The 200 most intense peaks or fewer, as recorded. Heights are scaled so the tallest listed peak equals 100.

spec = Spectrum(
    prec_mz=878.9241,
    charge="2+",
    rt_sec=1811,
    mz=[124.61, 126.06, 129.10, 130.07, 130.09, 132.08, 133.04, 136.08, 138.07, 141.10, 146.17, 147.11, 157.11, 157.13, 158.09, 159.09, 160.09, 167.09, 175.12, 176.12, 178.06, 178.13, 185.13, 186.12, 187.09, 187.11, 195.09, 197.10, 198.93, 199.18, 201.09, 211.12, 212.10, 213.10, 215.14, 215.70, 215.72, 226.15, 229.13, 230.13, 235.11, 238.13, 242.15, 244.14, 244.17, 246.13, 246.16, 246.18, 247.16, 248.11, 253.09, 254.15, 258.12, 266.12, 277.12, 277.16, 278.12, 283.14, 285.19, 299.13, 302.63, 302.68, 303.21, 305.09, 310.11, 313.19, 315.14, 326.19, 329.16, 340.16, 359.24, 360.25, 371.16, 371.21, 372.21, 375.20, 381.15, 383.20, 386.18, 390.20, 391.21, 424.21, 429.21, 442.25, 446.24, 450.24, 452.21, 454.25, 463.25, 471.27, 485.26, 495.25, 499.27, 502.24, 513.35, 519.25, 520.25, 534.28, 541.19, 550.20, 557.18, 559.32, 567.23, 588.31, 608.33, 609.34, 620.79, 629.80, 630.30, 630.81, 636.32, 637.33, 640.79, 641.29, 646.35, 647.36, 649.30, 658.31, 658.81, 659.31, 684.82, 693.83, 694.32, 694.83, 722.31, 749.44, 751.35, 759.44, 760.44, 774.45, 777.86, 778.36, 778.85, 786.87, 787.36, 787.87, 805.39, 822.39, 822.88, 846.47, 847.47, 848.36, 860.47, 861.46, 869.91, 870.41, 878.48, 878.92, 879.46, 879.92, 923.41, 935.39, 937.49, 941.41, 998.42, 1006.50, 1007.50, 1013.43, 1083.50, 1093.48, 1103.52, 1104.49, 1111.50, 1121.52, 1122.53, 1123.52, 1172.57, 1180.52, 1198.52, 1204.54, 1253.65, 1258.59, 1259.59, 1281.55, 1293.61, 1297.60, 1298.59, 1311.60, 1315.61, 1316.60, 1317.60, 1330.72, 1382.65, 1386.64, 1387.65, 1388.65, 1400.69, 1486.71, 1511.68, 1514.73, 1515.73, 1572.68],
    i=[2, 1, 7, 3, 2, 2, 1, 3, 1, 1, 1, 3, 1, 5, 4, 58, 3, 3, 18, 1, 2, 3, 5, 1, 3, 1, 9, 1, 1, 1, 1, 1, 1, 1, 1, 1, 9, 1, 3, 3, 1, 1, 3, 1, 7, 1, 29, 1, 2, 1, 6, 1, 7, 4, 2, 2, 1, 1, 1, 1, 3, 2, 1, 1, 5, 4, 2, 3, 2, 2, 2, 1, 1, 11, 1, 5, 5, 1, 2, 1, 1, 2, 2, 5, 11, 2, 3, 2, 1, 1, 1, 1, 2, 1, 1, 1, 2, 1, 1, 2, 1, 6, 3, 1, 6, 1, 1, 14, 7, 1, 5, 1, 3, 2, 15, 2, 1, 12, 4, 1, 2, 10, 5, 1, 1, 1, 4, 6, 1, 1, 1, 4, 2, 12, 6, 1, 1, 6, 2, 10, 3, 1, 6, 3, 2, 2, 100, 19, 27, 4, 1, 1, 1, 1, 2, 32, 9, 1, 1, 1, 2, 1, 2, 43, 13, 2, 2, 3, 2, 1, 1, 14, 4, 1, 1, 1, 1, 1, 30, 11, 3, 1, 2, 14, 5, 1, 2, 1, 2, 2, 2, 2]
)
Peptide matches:
1) LAWAGHDC[+57.0215]SLSIAEAR (firm)
Calculated mass: 1755.8363 Da; Mass error: -1.5 ppm; Matched intensity: 64%; Cleavages seen: 15 of 15; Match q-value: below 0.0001; Species: Echinococcus multilocularis; Residues whose order the peaks leave open: none
Marked peaks:
175.12 → y1
246.16 → y2
375.20 → y3
446.24 → y4
559.32 → y5
646.35 → y6
759.44 → y7
846.47 → y8
1006.50 → y9
1121.52 → y10
1258.59 → y11
629.80 → y11++
1315.61 → y12
658.31 → y12++
1386.64 → y13
693.83 → y13++
786.87 → y14++
822.39 → y15++
185.13 → b2
371.21 → b3
442.25 → b4
499.27 → b5
636.32 → b6
751.35 → b7
998.42 → b9
1111.50 → b10
1198.52 → b11
1382.65 → b13
1511.68 → b14
157.11 → y1-H2O
158.09 → y1-NH3
229.13 → y2-NH3
429.21 → y4-NH3
1103.52 → y10-H2O
1104.49 → y10-NH3
620.79 → y11-H2O++
1297.60 → y12-H2O
649.30 → y12-H2O++
684.82 → y13-H2O++
777.86 → y14-H2O++
778.36 → y14-NH3++
1180.52 → b11-H2O
1293.61 → b12-H2O
157.13 → a2
471.27 → a5
608.33 → a6
1083.50 → a10
869.91 → precursor-H2O++
870.41 → precursor-NH3++
167.09 → internal GH-CO
195.09 → internal GH
201.09 → internal AE
230.13 → internal AW-CO
253.09 → internal HD
258.12 → internal AW
266.12 → internal AGH
310.11 → internal GHD
315.14 → internal WAG
329.16 → internal AWA
381.15 → internal AGHD
386.18 → internal AWAG
133.04 → imm C(cam)
159.09 → imm W
160.09 → imm W isotope
176.12 → y1 isotope
247.16 → y2 isotope
372.21 → b3 isotope
609.34 → a6 isotope
630.30 → y11++ isotope
637.33 → b6 isotope
647.36 → y6 isotope
658.81 → y12++ isotope
659.31 → y12++ 2nd isotope
694.32 → y13++ isotope
694.83 → y13++ 2nd isotope
760.44 → y7 isotope
778.85 → y14-NH3++ isotope
787.36 → y14++ isotope
787.87 → y14++ 2nd isotope
822.88 → y15++ isotope
847.47 → y8 isotope
1007.50 → y9 isotope
1122.53 → y10 isotope
1123.52 → y10 2nd isotope
1259.59 → y11 isotope
1298.59 → y12-H2O isotope
1316.60 → y12 isotope
1317.60 → y12 2nd isotope
1387.65 → y13 isotope
1388.65 → y13 2nd isotope

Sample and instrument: Sample species: Echinococcus multilocularis. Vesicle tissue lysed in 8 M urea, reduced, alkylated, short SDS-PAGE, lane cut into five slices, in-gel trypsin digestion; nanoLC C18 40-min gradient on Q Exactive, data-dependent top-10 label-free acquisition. Recorded for this sample: material: metacestode vesicle tissue; method: nanoLC C18, Q Exactive, data-dependent label-free. Proteolysis: trypsin. Which fragmentation method? HCD.